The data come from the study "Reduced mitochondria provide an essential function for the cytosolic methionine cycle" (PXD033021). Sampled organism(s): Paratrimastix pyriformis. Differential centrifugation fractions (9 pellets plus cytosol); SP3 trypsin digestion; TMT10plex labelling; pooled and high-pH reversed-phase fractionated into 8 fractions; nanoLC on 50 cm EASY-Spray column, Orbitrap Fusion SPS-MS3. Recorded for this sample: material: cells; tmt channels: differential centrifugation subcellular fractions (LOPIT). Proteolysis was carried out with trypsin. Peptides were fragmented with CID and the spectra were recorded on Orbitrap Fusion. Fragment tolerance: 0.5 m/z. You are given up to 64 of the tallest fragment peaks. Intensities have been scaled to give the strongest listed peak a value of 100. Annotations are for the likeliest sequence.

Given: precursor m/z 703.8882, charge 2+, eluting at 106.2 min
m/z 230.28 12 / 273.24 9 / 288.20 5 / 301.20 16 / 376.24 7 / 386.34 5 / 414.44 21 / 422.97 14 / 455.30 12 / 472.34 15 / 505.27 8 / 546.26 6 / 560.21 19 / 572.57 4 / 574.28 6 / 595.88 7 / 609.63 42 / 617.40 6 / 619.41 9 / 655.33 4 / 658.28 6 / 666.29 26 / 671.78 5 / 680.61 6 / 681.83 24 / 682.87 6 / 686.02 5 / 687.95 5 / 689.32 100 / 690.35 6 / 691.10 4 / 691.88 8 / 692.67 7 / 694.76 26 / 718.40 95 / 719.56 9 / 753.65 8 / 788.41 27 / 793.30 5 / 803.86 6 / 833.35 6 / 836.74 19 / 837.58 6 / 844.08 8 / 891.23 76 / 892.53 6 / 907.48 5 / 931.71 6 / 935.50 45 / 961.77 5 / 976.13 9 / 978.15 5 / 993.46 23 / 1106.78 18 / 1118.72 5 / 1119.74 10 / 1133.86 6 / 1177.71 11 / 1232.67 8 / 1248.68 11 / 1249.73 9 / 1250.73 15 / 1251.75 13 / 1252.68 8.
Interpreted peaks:
y4 472.34
y5 +F 619.41
y6 +V 718.40
y7 +D 833.35
y8 +C(cam) 993.46
b1 +(tmt)-A 301.20
b2 +I 414.44
b3 +C(cam) 574.28
b4 +D 689.32
b5 +V 788.41
b6 +F 935.50
b9 +PTV 1232.67
y4-NH3 455.30
a1 273.24
a2 386.34
a3 546.26
a6 907.48
p-H2O++ 694.76
b4 iso1 690.35
y6 iso1 719.56
Peptide call: (tmt)-AIC(cam)DVFPTVR
Estimated confidence: secure
Molecular formula: C60[13C]4H104N15[15N]O17S
Theoretical neutral mass: 1405.7591 Da
Error: +2.0 ppm
Taxon: Paratrimastix pyriformis
Stretches of unproven order: P7-V9